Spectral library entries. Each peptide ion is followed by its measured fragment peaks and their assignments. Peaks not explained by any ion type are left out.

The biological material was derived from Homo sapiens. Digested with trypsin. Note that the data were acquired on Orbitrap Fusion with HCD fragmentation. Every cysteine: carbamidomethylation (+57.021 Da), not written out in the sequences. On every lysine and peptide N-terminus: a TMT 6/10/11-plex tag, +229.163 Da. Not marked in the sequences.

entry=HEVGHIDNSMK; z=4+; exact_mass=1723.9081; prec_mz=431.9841
m/z | I | ion
--- | --- | ---
102.055 | 0.027 | immonium E
104.053 | 0.125 | immonium M
110.071 | 0.201 | immonium H
167.093 | 0.064 | internal-GH-CO
184.118 | 0.037 | b1^2
195.088 | 0.042 | internal-GH
230.170 | 0.181 | intact tag
248.640 | 0.030 | b2^2
326.685 | 0.016 | b4^2
339.234 | 0.022 | a1
339.848 | 0.084 | b7^3
359.248 | 0.019 | y1-NH3
367.229 | 0.111 | b1
376.275 | 1.000 | y1
395.214 | 0.318 | b5^2
423.198 | 0.033 | internal-EVGH
451.755 | 0.058 | b6^2
468.277 | 0.017 | a2
496.272 | 0.149 | b2
500.263 | 0.018 | b7-H2O^2
507.316 | 0.242 | y2
509.270 | 0.259 | b7^2
557.285 | 0.019 | b8-H2O^2
557.781 | 0.029 | b8-NH3^2
566.291 | 0.145 | b8^2
594.348 | 0.059 | y3
595.341 | 0.127 | b3
600.801 | 0.049 | b9-H2O^2
601.300 | 0.057 | b9-H2O^2 iso1
609.806 | 0.057 | b9^2
652.362 | 0.278 | b4
708.389 | 0.029 | y4
761.427 | 0.032 | a5
789.421 | 0.126 | b5
Certainty: 99%

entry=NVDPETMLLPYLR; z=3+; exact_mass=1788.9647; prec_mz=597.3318
m/z | I | ion
--- | --- | ---
102.055 | 0.030 | immonium E
104.053 | 0.212 | immonium M
136.076 | 0.066 | immonium Y
175.119 | 0.122 | y1
199.107 | 0.030 | internal-PE-CO
205.101 | 0.038 | internal-TM-CO
227.102 | 0.076 | internal-PE
230.170 | 0.063 | intact tag
233.095 | 0.027 | internal-TM
233.129 | 0.053 | internal-PY-CO
261.123 | 0.071 | internal-PY
271.177 | 0.037 | y2-NH3
274.663 | 0.093 | y4^2
288.203 | 0.038 | y2
310.140 | 0.127 | internal-PET-H2O
328.150 | 0.034 | internal-PET
344.212 | 0.052 | b1
374.206 | 0.048 | internal-LPY
415.287 | 0.032 | a2
443.281 | 0.106 | b2
451.267 | 0.058 | y3
531.292 | 0.119 | y4-NH3
548.319 | 1.000 | y4
558.308 | 0.917 | b3
644.377 | 0.029 | y5-NH3
655.361 | 0.076 | b4
661.403 | 0.445 | y5
756.409 | 0.053 | a5
774.488 | 0.390 | y6
784.404 | 0.362 | b5
867.441 | 0.376 | b6-H2O
885.452 | 0.360 | b6
905.528 | 0.191 | y7
988.497 | 0.027 | a7
998.481 | 0.069 | b7-H2O
1006.575 | 0.173 | y8
1016.492 | 0.226 | b7
1129.577 | 0.069 | b8
Certainty: 99%

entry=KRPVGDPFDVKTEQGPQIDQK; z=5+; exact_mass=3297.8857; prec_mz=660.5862
m/z | I | ion
--- | --- | ---
101.071 | 0.063 | immonium Q
155.082 | 0.050 | internal-GP
226.119 | 0.120 | internal-PQ
230.170 | 0.183 | intact tag
283.140 | 0.066 | internal-QGP
371.238 | 0.210 | b6^3
372.268 | 0.041 | b2^2
376.275 | 0.426 | y1
479.285 | 0.043 | y6^2
487.308 | 0.228 | y2-NH3
490.954 | 0.107 | b9^3
504.335 | 0.576 | y2
556.353 | 1.000 | b6^2
601.353 | 0.044 | y3-H2O
602.335 | 0.063 | y3-NH3
604.879 | 0.040 | b7^2
619.362 | 0.930 | y3
643.063 | 0.306 | b11^3
676.744 | 0.100 | b12^3
719.761 | 0.298 | b13^3
732.446 | 0.301 | y4
735.928 | 0.324 | b9^2
762.447 | 0.381 | b14^3
781.454 | 0.524 | b15^3
813.806 | 0.041 | b16^3
816.483 | 0.046 | internal-PFDVK
843.479 | 0.125 | y5-NH3
856.490 | 0.336 | b17^3
860.506 | 0.054 | y5
Certainty: 99%

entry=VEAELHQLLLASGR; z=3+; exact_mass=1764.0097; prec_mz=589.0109
m/z | I | ion
--- | --- | ---
101.071 | 0.061 | immonium Q
102.055 | 0.055 | immonium E
110.071 | 0.836 | immonium H
158.092 | 0.041 | y1-NH3
175.119 | 0.075 | y1
230.170 | 0.227 | intact tag
251.150 | 0.064 | internal-LH
266.124 | 0.075 | internal-HQ
302.145 | 0.040 | y3-NH3
319.172 | 0.062 | y3
329.238 | 0.042 | b1
390.210 | 0.206 | y4
420.259 | 0.071 | y8-H2O^2
454.755 | 0.308 | b6^2
458.280 | 0.091 | b2
497.793 | 0.133 | y9^2
503.293 | 0.340 | y5
518.785 | 0.624 | b7^2
529.318 | 0.096 | b3
575.328 | 0.247 | b8^2
583.335 | 0.213 | precursor-NH3^3
616.378 | 0.576 | y6
630.365 | 0.077 | a4
631.868 | 0.071 | b9^2
658.361 | 0.826 | b4
729.462 | 0.663 | y7
743.452 | 0.114 | a5
771.445 | 1.000 | b5
839.510 | 0.063 | y8-H2O
840.496 | 0.132 | y8-NH3
857.520 | 0.699 | y8
880.509 | 0.052 | a6
908.506 | 0.133 | b6
994.579 | 0.104 | y9
Certainty: 99%

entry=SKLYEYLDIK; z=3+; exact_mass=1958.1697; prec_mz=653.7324
m/z | I | ion
--- | --- | ---
136.076 | 0.165 | immonium Y
230.170 | 0.455 | intact tag
317.202 | 0.056 | b1
337.733 | 0.127 | b2^2
376.276 | 0.475 | y1
394.276 | 0.195 | b3^2
475.808 | 0.314 | b4^2
489.360 | 0.818 | y2
540.329 | 0.826 | b5^2
604.388 | 0.583 | y3
621.861 | 0.588 | b6^2
647.728 | 0.151 | precursor-H2O^3
648.062 | 0.200 | precursor-NH3^3
678.403 | 0.280 | b7^2
717.472 | 0.328 | y4
735.917 | 1.000 | b8^2
792.459 | 0.109 | b9^2
821.996 | 0.052 | y9^2
822.497 | 0.059 | y9^2 iso1
880.536 | 0.311 | y5
950.610 | 0.051 | b4
1009.579 | 0.166 | y6
1079.652 | 0.112 | b5
1172.644 | 0.095 | y7
1242.716 | 0.061 | b6
1470.831 | 0.097 | b8
Certainty: 99%